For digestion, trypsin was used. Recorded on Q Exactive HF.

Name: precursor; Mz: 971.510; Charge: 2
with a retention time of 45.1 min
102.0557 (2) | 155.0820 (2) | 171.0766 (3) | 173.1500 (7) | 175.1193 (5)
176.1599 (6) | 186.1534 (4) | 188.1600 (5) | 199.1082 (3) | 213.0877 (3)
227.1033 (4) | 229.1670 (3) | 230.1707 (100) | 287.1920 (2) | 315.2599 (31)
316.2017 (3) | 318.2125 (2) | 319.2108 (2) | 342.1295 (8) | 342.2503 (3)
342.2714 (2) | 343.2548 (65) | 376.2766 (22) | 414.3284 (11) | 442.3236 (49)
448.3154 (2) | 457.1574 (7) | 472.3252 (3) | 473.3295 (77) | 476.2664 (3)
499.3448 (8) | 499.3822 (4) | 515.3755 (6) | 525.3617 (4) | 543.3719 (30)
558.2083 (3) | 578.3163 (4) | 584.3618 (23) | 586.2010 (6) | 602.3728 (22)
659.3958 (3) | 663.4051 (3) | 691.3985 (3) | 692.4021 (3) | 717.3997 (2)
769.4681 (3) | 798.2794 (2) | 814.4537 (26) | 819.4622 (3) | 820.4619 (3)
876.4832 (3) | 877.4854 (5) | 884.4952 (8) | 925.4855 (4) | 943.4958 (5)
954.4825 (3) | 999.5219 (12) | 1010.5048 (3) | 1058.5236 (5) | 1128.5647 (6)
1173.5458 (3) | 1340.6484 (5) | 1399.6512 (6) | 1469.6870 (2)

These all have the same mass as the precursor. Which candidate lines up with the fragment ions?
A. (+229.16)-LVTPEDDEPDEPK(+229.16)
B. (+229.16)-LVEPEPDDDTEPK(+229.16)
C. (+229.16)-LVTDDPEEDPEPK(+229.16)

A; (+229.16)-LVTPEDDEPDEPK(+229.16). Matched ions (b and y): 18 for A, 7 for B and 13 for C.

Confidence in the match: near certain
What each peak is: [(230.1707, "cleaved tag"), (473.3295, "y2"), (343.2548, "b1"), (442.3236, "b2"), (315.2599, "a1"), (543.3719, "b3"), (814.4537, "y5"), (584.3618, "y3-H2O"), (376.2766, "y1"), (602.3728, "y3"), (999.5219, "b7"), (414.3284, "a2"), (884.4952, "b6"), (342.1295, "int(PED)"), (457.1574, "int(PEDD)"), (1128.5647, "b8"), (1399.6512, "y10"), (515.3755, "a3"), (586.2010, "int(PEDDE)"), (1340.6484, "b10"), (943.4958, "y6"), (1058.5236, "y7"), (227.1033, "int(PE)"), (525.3617, "b3-H2O"), (925.4855, "y6-H2O"), (769.4681, "b5"), (199.1082, "int(TP)"), (213.0877, "int(PD)"), (1173.5458, "y8"), (717.3997, "y4"), (1469.6870, "b11"), (102.0557, "Imm-E")]